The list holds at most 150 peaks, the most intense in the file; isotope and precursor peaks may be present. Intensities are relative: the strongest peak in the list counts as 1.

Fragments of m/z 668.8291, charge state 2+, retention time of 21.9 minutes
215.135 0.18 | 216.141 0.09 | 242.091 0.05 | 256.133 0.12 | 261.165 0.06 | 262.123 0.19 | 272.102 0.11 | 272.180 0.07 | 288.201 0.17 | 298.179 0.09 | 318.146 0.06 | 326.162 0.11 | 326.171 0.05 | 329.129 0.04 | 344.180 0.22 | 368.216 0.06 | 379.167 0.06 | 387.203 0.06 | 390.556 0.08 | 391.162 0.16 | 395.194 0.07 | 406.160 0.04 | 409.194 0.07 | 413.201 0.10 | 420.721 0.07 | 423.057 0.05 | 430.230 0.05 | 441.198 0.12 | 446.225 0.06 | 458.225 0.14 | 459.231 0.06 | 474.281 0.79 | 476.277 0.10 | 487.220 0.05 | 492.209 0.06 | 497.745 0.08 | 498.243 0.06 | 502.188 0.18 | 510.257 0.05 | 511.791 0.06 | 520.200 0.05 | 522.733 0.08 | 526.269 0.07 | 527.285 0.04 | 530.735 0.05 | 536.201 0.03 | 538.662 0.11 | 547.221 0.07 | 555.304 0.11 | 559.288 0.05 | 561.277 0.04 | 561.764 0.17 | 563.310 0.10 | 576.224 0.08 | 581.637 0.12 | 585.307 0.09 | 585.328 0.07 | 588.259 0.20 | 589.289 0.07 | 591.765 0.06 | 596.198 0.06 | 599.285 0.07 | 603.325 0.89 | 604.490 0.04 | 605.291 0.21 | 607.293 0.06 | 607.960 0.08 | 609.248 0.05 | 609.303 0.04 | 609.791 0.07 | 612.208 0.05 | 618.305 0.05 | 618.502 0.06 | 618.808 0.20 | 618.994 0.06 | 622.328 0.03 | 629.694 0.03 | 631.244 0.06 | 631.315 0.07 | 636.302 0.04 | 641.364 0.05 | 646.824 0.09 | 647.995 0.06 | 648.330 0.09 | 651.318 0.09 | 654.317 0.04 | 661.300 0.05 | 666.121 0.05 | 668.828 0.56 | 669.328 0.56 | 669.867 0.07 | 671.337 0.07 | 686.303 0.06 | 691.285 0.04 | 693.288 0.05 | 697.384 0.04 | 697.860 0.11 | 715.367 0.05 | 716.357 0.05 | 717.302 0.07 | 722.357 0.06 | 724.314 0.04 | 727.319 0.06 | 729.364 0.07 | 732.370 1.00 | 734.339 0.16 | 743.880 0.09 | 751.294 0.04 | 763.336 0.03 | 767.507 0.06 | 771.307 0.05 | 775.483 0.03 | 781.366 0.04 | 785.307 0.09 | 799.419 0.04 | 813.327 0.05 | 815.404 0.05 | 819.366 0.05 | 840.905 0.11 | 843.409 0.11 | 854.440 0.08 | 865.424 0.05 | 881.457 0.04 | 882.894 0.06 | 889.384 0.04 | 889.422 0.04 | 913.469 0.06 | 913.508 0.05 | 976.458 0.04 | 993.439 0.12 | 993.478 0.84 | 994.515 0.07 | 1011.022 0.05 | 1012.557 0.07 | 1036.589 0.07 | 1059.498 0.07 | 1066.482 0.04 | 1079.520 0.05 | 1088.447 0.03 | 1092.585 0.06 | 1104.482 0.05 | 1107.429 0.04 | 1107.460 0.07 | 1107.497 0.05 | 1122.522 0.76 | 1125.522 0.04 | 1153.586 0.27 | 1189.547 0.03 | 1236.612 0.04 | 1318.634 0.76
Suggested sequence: TLENFEEWLR
Est. probability: 99%
Calculated mass: 1335.6459 Da
Explained intensity: 46%
Bonds covered: 8 of 9
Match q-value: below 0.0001
Source protein: Protein transport protein SEC39 (SEC39, Q12745)
Neutral mass: 1335.644 Da
Order not fixed by the main ion series: L9-R10
Explained peaks: [(215.135, "b2"), (288.201, "y2"), (326.171, "b3-H2O"), (344.180, "b3"), (391.162, "int(ENF)"), (406.160, "int(FEE)"), (430.230, "a4"), (441.198, "b4-NH3"), (458.225, "b4"), (459.231, "b4 iso1"), (474.281, "y3"), (520.200, "int(ENFE)"), (561.764, "y8 2+"), (585.307, "y4-H2O"), (588.259, "b5-NH3"), (603.325, "y4"), (605.291, "b5"), (609.303, "y9-H2O 2+"), (609.791, "y9-NH3 2+"), (618.305, "y9 2+"), (668.828, "parent 2+"), (669.328, "parent 2+ iso1"), (717.302, "b6-NH3"), (732.370, "y5"), (734.339, "b6"), (976.458, "y7-NH3"), (993.478, "y7"), (1122.522, "y8")]

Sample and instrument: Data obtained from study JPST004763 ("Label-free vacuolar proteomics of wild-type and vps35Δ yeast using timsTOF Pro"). Organism of origin: Saccharomyces cerevisiae. Conditions of this sample: strain: BY4741; material: isolated vacuoles; genotype: vps35 deletion; time: stationary phase. Protein cleavage by trypsin. The experiment used timsTOF Pro as its mass spectrometer.